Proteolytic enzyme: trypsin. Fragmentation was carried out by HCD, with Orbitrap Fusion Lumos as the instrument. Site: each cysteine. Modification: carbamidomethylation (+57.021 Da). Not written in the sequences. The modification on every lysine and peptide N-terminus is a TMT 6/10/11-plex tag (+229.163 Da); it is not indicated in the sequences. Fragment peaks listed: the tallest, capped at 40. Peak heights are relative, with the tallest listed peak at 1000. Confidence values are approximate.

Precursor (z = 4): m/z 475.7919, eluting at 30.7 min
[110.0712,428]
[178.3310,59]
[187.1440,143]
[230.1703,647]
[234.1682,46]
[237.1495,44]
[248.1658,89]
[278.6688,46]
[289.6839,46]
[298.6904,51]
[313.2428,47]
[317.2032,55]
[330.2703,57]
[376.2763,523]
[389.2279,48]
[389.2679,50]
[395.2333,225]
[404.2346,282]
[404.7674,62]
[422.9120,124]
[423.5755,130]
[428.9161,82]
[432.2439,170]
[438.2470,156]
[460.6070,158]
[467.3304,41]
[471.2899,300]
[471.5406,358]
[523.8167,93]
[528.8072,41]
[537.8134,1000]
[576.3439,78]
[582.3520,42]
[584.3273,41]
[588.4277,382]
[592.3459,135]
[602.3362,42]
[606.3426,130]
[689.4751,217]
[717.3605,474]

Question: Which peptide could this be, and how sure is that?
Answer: SSPTDKHTLVK
Posterior probability: 0.99

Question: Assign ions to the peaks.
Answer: 376.2763: y1; 588.4277: y3; 689.4751: y4; 317.2032: b1; 404.2346: b2; 602.3362: b4; 717.3605: b5; 537.8134: b6(2+); 606.3426: b7(2+); 438.2470: b8(3+); 404.7674: y5-18(2+); 584.3273: b4-18; 528.8072: b6-18(2+); 471.2899: parent-18(4+); 471.5406: parent-17(4+); 110.0712: immonium H; 230.1703: intact tag

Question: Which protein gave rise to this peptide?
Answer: Plasma membrane calcium-transporting ATPase 3 (ATP2B3, Q16720), residues 765 to 775 (shared; other genes: 3).

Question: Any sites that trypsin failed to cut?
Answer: 1 in total, after K6.